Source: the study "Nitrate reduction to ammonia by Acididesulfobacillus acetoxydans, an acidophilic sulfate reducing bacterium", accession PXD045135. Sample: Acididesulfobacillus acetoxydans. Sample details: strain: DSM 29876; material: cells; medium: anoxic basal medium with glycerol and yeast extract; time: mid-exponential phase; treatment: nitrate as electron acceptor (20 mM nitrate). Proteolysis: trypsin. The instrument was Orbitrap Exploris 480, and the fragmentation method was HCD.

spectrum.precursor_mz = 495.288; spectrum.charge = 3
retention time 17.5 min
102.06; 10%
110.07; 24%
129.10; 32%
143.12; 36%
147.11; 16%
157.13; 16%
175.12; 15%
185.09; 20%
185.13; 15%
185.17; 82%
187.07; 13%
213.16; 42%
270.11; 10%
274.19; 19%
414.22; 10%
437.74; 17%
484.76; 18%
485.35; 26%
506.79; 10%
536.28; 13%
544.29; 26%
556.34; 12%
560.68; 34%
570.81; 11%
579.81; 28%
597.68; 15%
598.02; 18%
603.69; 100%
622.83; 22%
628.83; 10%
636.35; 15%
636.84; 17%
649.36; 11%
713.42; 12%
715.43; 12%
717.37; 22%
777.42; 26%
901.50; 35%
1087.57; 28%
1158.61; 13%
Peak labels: {"y1 +K": 147.11, "y4 +PKL": 485.35, "y8": 901.50, "y10 +GE": 1087.57, "y10 2+": 544.29, "y11 +A": 1158.61, "y11 2+": 579.81, "y12 2+ +L": 636.35, "b2 +LV": 213.16, "y1-H2O": 129.10, "y11-H2O 2+": 570.81, "a2": 185.17, "imm. E": 102.06}
Leading candidate: LVLAGEGEETPKLK, probability 0.99
Calculated mass: 1482.8294 Da
Cleavages seen: 6 of 13
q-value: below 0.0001
From protein: Glycosyl transferase group 1 (DEACI_0253, A0A8S0XUQ0)
Protein positions: 206-219
Protein's organism: Acididesulfobacillus acetoxydans
Neutral mass: 1482.842 Da
Residues whose order the peaks leave open: L1-V2, G5-E6, G7-T10, P11-L13